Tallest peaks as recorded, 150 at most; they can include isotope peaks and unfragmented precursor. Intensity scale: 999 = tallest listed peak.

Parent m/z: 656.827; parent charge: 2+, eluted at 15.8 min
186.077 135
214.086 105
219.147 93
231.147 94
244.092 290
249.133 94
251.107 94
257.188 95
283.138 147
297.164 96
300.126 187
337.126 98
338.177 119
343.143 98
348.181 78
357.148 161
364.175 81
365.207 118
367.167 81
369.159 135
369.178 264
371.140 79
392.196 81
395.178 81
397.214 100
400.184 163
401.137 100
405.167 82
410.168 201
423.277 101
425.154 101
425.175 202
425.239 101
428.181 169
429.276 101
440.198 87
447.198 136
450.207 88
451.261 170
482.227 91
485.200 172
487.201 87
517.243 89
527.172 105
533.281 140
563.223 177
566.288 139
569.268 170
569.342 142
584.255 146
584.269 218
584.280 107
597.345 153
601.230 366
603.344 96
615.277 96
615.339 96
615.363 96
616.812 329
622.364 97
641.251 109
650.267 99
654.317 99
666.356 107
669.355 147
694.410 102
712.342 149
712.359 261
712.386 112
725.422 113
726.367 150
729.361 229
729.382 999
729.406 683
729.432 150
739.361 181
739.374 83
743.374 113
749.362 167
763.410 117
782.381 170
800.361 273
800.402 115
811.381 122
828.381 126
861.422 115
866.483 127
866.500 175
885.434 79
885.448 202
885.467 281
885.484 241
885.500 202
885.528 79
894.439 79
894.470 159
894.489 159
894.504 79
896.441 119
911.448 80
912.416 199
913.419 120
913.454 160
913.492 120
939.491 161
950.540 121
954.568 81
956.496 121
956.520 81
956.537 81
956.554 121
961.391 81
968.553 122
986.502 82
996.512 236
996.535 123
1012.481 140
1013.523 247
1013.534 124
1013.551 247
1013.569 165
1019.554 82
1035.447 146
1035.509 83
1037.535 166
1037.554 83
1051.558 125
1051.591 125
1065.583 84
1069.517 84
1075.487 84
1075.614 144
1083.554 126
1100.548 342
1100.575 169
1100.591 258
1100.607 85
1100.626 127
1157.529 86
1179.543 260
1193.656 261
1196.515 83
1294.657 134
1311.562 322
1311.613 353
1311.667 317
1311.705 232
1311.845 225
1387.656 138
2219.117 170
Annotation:
| m/z | ion |
|---|---|
| 729.382 | y6 |
| 365.207 | y6^2 |
| 885.484 | y8 |
| 956.496 | y9 |
| 1013.534 | y10 |
| 1100.575 | y11 |
| 300.126 | b3 |
| 357.148 | b4 |
| 428.181 | b5 |
| 485.200 | b6 |
| 584.269 | b7 |
| 1051.558 | b11 |
| 244.092 | y2-H2O |
| 712.359 | y6-NH3 |
| 939.491 | y9-NH3 |
| 996.512 | y10-NH3 |
| 1083.554 | y11-NH3 |
| 410.168 | b5-H2O |
| 400.184 | a5 |
| 597.345 | PRTLE internal |
Matches:
  DPSGAGVPRTLEN - confident
Intensity explained: 19%; Protein match: Transient receptor potential cation channel subfamily V member 2 (TRPV2, Q9Y5S1); Protein positions: 724-736; Order not shown by the fragments: D1-P2, P8-L11, E12-N13

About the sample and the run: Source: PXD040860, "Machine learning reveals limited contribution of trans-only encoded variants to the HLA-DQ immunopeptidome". The biological source of the sample is Homo sapiens. Recorded for this sample: run type: fraction series; strain: IHW09043; material: HLA-homozygous B lymphoblastoid cells; medium: RPMI with 15% fetal bovine serum and sodium pyruvate; extract: HLA-DQ-bound peptides (SPVL3 antibody affinity eluate); fraction: RP-HPLC fraction 17. No protease was added before measurement. Measurements were performed with TripleTOF 5600 as the instrument.